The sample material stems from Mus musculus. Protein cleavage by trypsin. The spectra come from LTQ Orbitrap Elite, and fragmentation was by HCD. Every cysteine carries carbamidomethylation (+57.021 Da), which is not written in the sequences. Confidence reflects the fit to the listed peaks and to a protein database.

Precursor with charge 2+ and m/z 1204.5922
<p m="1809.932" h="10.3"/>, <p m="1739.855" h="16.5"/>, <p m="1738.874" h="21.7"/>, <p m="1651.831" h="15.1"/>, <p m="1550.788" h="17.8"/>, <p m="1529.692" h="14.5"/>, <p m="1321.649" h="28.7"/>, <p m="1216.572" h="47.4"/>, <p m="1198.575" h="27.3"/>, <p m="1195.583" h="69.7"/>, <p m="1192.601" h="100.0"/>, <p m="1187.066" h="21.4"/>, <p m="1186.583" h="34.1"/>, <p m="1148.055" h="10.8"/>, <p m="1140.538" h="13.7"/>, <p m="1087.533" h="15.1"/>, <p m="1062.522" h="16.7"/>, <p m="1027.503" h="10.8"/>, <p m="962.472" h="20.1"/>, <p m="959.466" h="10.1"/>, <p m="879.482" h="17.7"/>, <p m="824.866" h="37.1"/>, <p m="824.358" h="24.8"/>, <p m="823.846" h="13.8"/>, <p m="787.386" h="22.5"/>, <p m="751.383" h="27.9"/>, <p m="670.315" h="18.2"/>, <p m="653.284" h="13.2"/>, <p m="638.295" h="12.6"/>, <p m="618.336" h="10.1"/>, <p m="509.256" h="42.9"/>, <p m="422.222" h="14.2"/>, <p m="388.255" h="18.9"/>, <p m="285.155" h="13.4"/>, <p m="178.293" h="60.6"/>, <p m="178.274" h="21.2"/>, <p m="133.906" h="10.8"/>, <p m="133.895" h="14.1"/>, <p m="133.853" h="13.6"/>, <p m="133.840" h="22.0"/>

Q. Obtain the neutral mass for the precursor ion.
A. Evaluating 2 × (m/z − 1.00728) gives 2407.170 Da.

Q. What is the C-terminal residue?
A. K, that is, lysine.

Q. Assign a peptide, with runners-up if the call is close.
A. IGNAENASTTKEPSEKLESTSSK 0.99

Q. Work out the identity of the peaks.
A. {"y11": 1192.601, "precursor-H2O²⁺": 1195.583, "b12": 1216.572, "y5": 509.256, "y12": 1321.649, "y7": 751.383, "b12-H2O": 1198.575, "y16": 1738.874, "y18²⁺": 962.472, "b7": 670.315, "y14": 1550.788, "y8": 879.482, "y20²⁺": 1062.522, "y15": 1651.831, "b11": 1087.533, "b15": 1529.692, "y4": 422.222, "b3": 285.155, "b7-NH3": 653.284, "y6": 638.295, "y22²⁺": 1148.055, "y17": 1809.932}

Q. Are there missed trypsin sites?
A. The missed-cleavage count is 2, with no cut after K11 and K16.

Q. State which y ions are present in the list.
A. y4, y5, y6, y7, y8, y11, y12, y14, y15, y16, y17, y18, y20 and y22.

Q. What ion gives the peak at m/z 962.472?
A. That peak, m/z 962.472, is y18²⁺: the last 18 residues (NASTTKEPSEKLESTSSK), charge 2+.

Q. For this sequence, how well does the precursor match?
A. Compared with the calculated m/z (1204.5930), the error amounts to -0.7 ppm.